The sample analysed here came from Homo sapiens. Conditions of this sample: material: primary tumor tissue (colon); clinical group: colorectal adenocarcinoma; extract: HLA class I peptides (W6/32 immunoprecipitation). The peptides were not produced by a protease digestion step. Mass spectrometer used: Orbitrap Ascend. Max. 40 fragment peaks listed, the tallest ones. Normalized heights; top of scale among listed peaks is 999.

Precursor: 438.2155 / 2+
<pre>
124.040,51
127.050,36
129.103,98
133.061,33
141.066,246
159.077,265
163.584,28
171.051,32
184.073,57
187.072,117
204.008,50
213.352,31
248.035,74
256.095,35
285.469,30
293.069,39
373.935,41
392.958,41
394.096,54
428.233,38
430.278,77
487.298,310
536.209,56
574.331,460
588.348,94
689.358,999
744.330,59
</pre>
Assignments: y4 430.278; y5 +G 487.298; y6 +S 574.331; y7 +D 689.358; b2 +GE 187.072; b8 744.330; a2 159.077
Proposed sequence: GEDSGARAL
Assignment confidence: near certain, 99%
Error: +2.3 ppm
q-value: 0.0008
Stretches of unproven order: G1-E2, A6-A8